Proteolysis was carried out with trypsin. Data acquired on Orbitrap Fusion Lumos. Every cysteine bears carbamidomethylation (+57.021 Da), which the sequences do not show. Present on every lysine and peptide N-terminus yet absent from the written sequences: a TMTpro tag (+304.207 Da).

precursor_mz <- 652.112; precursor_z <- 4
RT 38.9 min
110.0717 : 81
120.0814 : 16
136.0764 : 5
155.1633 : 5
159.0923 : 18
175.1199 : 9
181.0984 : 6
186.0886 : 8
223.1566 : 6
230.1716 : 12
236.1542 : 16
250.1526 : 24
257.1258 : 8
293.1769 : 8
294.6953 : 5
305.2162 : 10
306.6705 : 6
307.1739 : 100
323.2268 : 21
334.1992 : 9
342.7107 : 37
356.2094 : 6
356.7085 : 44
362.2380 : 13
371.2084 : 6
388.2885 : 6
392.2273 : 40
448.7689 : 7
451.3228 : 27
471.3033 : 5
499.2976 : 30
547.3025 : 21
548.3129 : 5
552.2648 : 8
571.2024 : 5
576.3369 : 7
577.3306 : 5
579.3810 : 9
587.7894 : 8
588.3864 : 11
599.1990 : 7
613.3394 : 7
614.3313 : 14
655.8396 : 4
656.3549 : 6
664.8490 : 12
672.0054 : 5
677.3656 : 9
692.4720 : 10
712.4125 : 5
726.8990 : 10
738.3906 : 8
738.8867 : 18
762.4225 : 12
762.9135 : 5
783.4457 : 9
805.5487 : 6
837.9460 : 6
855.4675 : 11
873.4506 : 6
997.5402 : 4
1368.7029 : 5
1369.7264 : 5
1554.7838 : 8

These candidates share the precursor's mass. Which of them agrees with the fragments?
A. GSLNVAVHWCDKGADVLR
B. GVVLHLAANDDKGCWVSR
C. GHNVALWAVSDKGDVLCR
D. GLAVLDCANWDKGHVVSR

Candidate C. Matched b and y ions per candidate: 2 for A, 4 for B, 18 for C and 2 for D.

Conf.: 99%
Annotated peaks:
110.0717 → imm(H)
159.0923 → imm(W)
175.1199 → y1
250.1526 → b2²⁺
305.2162 → intact tag
307.1739 → b3²⁺
356.7085 → b4²⁺
362.2380 → b1
371.2084 → internal ALW
392.2273 → b5²⁺
448.7689 → b6²⁺
471.3033 → a2
499.2976 → b2
547.3025 → y4
576.3369 → y7²⁺
577.3306 → b8²⁺
613.3394 → b3
677.3656 → y9²⁺
712.4125 → b4
726.8990 → y10²⁺
762.4225 → y11²⁺
783.4457 → b5
855.4675 → y12²⁺